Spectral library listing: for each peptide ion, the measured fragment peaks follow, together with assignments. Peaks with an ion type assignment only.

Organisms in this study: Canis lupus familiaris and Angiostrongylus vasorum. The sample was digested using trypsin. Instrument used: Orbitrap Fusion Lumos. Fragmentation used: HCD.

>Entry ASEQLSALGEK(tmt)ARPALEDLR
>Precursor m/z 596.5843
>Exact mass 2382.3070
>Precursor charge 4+
 Product m/z    intensity   Annotation
======================================
     102.055            4   E immonium
     141.065            3        b2-18
     158.092            2        y1-17
     159.076            6           b2
     175.118           10           y1
     189.086            4    int SE-28
     199.071            5    int SE-18
     217.081            5       int SE
     230.169            3      tag ion
     240.097            9    int EQ-18
     258.108            6       int EQ
     270.107            8        b3-18
     271.176            4        y2-17
     288.202          100           y2
     345.140            4      int SEQ
     403.229            2           y3
     416.177            2           b4
     526.249            2    int PALED
     528.639            5        y12^3
     566.334            5        y13^3
     590.013            7        y14^3
     619.023           34        y15^3
     656.718           19        y16^3
     699.405            8        y17^3
     783.942            5     y12-17^2
     792.456            5        y12^2
     813.445           11           y7
     840.484            2     y13-17^2
     848.996            3        y13^2
     876.003            2     y14-17^2
     884.516            3        y14^2
     919.519            5     y15-17^2
     928.031            8        y15^2
     984.572            2        y16^2
//
ID confidence: 0.99

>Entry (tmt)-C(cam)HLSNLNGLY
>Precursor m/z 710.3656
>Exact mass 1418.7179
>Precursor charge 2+
 Product m/z    intensity   Annotation
======================================
     110.071            7   H immonium
     136.075            7   Y immonium
     172.071            8       int NG
     182.080           12           y1
     200.138            8    int NL-28
     202.081            9       int SN
     228.133           10       int NL
     230.169           27      tag ion
     285.155           16      int LNG
     295.164            5           y2
     390.200           26           b1
     412.207           78      b5-18^2
     412.698           10      b5-17^2
     421.212           96         b5^2
     468.748            7      b6-18^2
     477.754           32         b6^2
     499.264           13           a2
     525.770            5      b7-18^2
     526.262           18      b7-17^2
     527.259          100           b2
     534.775           24         b7^2
     554.773           20      b8-17^2
     563.286           35         b8^2
     612.348           15           a3
     640.343           50           b3
     727.375           23           b4
     813.424            7           a5
     823.407           14        b5-18
     841.418           62           b5
     926.508            9           a6
     954.504           12           b6
    1068.548            7           b7
    1125.569           11           b8
//
ID confidence: 0.99

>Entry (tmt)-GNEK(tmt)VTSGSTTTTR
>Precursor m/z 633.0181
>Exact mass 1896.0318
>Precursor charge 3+
 Product m/z    intensity   Annotation
======================================
     175.118           99           y1
     230.169           85      tag ion
     377.214           24           y3
     444.271           81         b4^2
     493.805           60         b5^2
     502.282           40           a3
     530.276           35           b3
     544.331           36         b6^2
     627.012           27 precursor-18^3
     627.347          100 precursor-17^3
     659.870           38         b9^2
     684.387           51        y11^2
     710.395           48        b10^2
     723.362           34           y7
     802.438           39     b12-18^2
     805.927           26        y13^2
     810.398           43           y8
     911.442           65           y9
//
ID confidence: 0.99

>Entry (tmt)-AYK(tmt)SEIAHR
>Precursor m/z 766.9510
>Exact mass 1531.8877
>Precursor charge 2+
 Product m/z    intensity   Annotation
======================================
     175.118          100           y1
     230.170           51      tag ion
     301.206           26           b1
     496.297           48           y4
     608.341           27      y8-17^2
     611.365           35         b7^2
     758.435           38 precursor-17^2
    1009.604           34           a5
    1037.599           59           b5
    1122.693           26           a6
    1150.682           33           b6
    1221.716           39           b7
    1232.697           31           y8
//
ID confidence: 0.95